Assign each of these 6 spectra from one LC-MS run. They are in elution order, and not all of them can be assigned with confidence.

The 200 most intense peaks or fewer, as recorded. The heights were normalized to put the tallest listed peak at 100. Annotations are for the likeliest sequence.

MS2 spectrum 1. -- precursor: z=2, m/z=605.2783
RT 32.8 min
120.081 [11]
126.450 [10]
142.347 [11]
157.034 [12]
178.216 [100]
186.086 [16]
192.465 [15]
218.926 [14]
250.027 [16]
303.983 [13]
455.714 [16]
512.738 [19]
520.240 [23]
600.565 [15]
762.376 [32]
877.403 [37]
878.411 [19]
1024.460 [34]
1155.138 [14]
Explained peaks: 520.24 [y4]; 762.38 [y5 +K(+114.04)]; 877.40 [y6 +D]; 1024.46 [y7 +F]; 512.74 [y7^2+]; 186.09 [b2 +AN]; 120.08 [F immonium]; 878.41 [y6 isotope]
Top candidate: ANFDK(+114.04)ESER
Confidence in the match: 99%
Modified residues: a diglycine remnant of ubiquitin on K5; Bonds covered: 4 of 8; Protein: Importin subunit beta-1 (KPNB1, Q14974); Organism: Homo sapiens

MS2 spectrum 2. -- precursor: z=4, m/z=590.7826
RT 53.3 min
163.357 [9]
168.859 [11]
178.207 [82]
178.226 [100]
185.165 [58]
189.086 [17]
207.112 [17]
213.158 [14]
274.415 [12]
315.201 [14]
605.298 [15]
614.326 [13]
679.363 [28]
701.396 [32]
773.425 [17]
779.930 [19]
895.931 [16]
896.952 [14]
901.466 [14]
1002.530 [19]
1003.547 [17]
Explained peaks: 315.20 [y3 +PAK]; 895.93 [y15^2+]; 189.09 [b2 +ST]
Top candidate: STFSFSMTKPSEK(+114.04)ESEQPAK
Confidence in the match: 35%
Competing matches: STFSFSMTK(+114.04)PSEKESEQPAK (25%)

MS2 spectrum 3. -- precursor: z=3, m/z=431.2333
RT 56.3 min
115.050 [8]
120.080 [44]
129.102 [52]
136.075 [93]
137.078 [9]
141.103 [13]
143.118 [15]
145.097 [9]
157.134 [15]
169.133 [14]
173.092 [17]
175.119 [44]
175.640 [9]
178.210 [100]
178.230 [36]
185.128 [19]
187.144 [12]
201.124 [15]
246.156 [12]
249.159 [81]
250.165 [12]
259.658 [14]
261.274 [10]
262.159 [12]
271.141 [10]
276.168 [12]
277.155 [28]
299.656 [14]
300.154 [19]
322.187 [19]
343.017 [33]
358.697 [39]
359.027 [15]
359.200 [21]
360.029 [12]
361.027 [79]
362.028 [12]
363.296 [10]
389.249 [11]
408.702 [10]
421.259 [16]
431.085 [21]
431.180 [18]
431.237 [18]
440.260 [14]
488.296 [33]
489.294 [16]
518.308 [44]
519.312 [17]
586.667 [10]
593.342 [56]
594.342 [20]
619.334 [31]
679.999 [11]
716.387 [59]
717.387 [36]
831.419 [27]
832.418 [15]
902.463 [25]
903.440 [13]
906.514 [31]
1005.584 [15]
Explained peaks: 175.12 [y1 +R]; 246.16 [y2 +A]; 488.30 [y3 +K(+114.04)]; 619.33 [y4 +M]; 716.39 [y5 +P]; 358.70 [y5^2+]; 831.42 [y6 +D]; 277.16 [b2 +LY]; 249.16 [a2]; 300.15 [LAD internal]; 136.08 [Y immonium]; 137.08 [Y immonium isotope]; 250.17 [a2 isotope]; 359.20 [y5^2+ isotope]; 489.29 [y3 isotope]; 717.39 [y5 isotope]; 832.42 [y6 isotope]
Top candidate: LYLADPMK(+114.04)AR
Confidence in the match: 99%
Modified residues: a diglycine remnant of ubiquitin on K8; Bonds covered: 7 of 9; Protein: Signal recognition particle 9 kDa protein (SRP9, P49458); Organism: Homo sapiens

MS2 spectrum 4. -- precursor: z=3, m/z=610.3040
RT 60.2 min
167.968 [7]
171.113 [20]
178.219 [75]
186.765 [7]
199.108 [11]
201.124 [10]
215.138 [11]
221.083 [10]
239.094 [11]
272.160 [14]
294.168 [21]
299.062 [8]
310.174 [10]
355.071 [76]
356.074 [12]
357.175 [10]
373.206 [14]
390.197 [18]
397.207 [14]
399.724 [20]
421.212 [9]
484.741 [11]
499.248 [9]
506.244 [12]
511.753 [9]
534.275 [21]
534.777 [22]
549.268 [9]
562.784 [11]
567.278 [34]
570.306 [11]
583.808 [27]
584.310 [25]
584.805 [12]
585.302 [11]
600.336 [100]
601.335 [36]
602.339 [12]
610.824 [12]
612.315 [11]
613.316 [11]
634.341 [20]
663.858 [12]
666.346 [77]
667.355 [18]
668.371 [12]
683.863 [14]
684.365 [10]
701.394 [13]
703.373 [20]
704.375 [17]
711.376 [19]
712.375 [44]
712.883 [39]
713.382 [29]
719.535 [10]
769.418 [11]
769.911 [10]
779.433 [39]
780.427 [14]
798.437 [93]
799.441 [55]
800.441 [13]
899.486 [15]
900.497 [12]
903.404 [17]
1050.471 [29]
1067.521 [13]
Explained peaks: 310.17 [y2 +YK]; 567.28 [y4 +EQ]; 666.35 [y5 +V]; 779.43 [y6 +I]; 201.12 [b2 +IS]; 903.40 [b7]; 1050.47 [b8 +F]; 421.21 [y3-NH3]; 549.27 [y4-H2O]; 357.18 [VEQ internal]; 667.36 [y5 isotope]
Top candidate: ISK(+114.04)ESEDFIVEQYK
Confidence in the match: 90%
Modified residues: a diglycine remnant of ubiquitin on K3; Bonds covered: 6 of 13; Protein: DNA replication licensing factor MCM6 (MCM6, Q14566); Organism: Homo sapiens

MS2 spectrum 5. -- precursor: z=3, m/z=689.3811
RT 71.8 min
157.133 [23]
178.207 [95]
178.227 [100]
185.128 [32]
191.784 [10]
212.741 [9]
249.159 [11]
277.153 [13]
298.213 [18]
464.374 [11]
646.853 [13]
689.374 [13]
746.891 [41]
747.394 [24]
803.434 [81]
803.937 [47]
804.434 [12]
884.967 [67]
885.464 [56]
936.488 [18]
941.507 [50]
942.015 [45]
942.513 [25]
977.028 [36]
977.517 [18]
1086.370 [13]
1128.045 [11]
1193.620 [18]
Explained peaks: 936.49 [y6]; 1193.62 [y8 +EK]; 646.85 [y9^2+ +V]; 746.89 [y11^2+ +AE]; 803.43 [y12^2+ +L]; 884.97 [y13^2+ +Y]; 941.51 [y14^2+ +L]; 977.03 [y15^2+ +A]; 185.13 [b2 +LA]; 298.21 [b3 +L]; 157.13 [a2]; 249.16 [LY-CO internal]; 277.15 [LY internal]; 747.39 [y11^2+ isotope]; 803.94 [y12^2+ isotope]; 804.43 [y12^2+ 2nd isotope]; 885.46 [y13^2+ isotope]; 942.02 [y14^2+ isotope]; 942.51 [y14^2+ 2nd isotope]
Top candidate: LALYLAEVEKQDK(+114.04)YLR
Confidence in the match: 95%
Modified residues: a diglycine remnant of ubiquitin on K13; Bonds covered: 8 of 15; Protein: OTU domain-containing protein 1 (OTUD1, Q5VV17); Organism: Homo sapiens

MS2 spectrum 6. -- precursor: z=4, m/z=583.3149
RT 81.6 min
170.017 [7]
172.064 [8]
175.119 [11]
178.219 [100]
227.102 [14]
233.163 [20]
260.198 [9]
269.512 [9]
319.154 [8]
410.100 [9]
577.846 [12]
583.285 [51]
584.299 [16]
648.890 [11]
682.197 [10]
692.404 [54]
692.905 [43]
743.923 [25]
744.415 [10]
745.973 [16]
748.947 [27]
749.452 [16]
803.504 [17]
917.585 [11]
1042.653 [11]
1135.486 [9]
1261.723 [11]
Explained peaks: 260.20 [y2 +LK]; 803.50 [y6]; 577.85 [y9^2+ +THL]; 648.89 [y11^2+ +AA]; 692.40 [y12^2+ +S]; 748.95 [y13^2+ +L]; 692.91 [y12^2+ isotope]; 749.45 [y13^2+ isotope]
Top candidate: IYDAQNELSAATHLTSK(+114.04)LLK
Confidence in the match: 90%
Modified residues: a diglycine remnant of ubiquitin on K17; Bonds covered: 6 of 19; Protein: DCC-interacting protein 13-alpha (APPL1, Q9UKG1); Organism: Homo sapiens

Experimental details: Species: Homo sapiens. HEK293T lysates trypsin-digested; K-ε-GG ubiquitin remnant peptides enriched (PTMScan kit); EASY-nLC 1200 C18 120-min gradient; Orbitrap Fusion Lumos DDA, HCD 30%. Sample details: strain: HEK293T; material: cells; genotype: mysterin RING finger and ATPase mutant (H4014N/K2426A/K2775A) overexpression; extract: K-ε-GG ubiquitin remnant peptide enrichment. Digest: trypsin. Acquisition: HCD on Orbitrap Fusion Lumos.